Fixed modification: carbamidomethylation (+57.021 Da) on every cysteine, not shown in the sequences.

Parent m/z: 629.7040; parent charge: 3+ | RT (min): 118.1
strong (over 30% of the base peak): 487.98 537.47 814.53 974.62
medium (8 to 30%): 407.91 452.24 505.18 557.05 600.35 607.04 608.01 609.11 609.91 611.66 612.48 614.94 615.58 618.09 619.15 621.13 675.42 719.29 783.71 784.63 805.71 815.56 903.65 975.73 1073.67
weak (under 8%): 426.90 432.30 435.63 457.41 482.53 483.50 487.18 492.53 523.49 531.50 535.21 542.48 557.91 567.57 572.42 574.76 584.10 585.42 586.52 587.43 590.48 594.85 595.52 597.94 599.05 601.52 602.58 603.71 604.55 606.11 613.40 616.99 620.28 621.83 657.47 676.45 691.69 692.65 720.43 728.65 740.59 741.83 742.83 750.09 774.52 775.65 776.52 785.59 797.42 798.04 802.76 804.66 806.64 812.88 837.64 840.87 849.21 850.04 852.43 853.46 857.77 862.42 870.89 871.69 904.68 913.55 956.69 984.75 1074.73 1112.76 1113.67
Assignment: [Carbamyl]-TLGVKYVVAVPLVTEQK (prob. 0.85)
Modifications: carbamylation on the N-terminus | Formula: C87H147N21O25 | Matched intensity: 35% | Backbone bonds with an ion: 4 of 16
Annotated peaks:
* 407.91 = y7²⁺
* 452.24 = b8²⁺
* 487.98 = b9²⁺
* 505.18 = y4
* 537.47 = b10²⁺
* 814.53 = y7
* 903.65 = b8
* 913.55 = y8
* 974.62 = b9
* 975.73 = b9+i
* 984.75 = y9
* 1073.67 = b10
* 1074.73 = b10+i

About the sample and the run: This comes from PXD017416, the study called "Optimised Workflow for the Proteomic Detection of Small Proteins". Species sampled: Bacillus subtilis subsp. subtilis str. 168. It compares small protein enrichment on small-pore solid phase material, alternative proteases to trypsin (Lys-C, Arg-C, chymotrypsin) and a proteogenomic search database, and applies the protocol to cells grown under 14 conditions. Sample conditions: strain: 168 trp+; material: cells; extract: Lys-C digest; method: LTQ Orbitrap Elite, CID. Digested with trypsin. The peptide ions were fragmented by CID. Fragment tolerance: 0.5 m/z.